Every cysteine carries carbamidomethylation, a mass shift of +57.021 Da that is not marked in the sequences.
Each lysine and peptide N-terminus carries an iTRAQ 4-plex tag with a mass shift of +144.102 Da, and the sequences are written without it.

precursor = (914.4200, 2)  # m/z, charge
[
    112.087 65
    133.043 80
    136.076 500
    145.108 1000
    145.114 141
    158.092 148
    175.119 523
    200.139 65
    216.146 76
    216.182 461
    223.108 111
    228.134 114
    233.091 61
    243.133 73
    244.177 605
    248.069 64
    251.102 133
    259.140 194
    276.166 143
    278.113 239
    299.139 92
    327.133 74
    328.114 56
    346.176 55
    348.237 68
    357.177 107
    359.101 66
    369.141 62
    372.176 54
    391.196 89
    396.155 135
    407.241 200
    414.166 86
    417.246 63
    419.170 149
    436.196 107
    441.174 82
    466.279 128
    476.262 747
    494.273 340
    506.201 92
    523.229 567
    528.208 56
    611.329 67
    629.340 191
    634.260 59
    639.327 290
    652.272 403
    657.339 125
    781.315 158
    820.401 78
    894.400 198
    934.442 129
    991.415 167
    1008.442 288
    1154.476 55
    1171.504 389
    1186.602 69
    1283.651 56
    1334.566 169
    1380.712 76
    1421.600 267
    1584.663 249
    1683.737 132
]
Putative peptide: VYSYYNLEESCTR - 0.99
Monoisotopic mass: 1826.8267 Da | Precursor error: -0.7 ppm | Share of listed intensity explained: 92% | Bonds covered: 12 of 12 | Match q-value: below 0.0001 | Neutral mass: 1826.825 Da | Order not fixed by the main ion series: none
Peak labels:
  145.108 intact tag
  476.262 b3-H2O
  244.177 b1
  523.229 y4
  175.119 y1
  136.076 Y immonium
  216.182 a1
  652.272 y5
  1171.504 y9
  494.273 b3
  639.327 b4-H2O
  1008.442 y8
  1421.600 y11
  1584.663 y12
  278.113 int(YN)
  407.241 b2
  894.400 y7
  259.140 y2-NH3
  629.340 a4
  1334.566 y10
  991.415 y8-NH3
  781.315 y6
  419.170 y3-NH3
  158.092 y1-NH3
  276.166 y2
  396.155 int(YSY-H2O)
  251.102 int(YS)
  934.442 b6
  466.279 a3
  657.339 b4
  228.134 int(NL)
  223.108 int(YS-CO)
  436.196 y3
  357.177 int(NLE)
  299.139 int(YY-CO)
  506.201 y4-NH3
  391.196 int(YNL)
  414.166 int(YSY)
  441.174 int(YYN)
  133.043 C(cam) immonium
  820.401 b5
  327.133 int(YY)
  243.133 int(LE)
  112.087 R-NH3 immonium
  200.139 int(NL-CO)
  248.069 int(SC)
  233.091 int(YS-H2O)
  634.260 y5-H2O
  528.208 int(SYYN)
  1154.476 y9-NH3
  372.176 int(LEE)

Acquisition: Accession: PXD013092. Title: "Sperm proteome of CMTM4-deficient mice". Material from Mus musculus was analysed. The sample: material: sperm; itraq mix: Cmtm4 knockout and wild type. The peptides result from digestion with trypsin. Run on Q Exactive.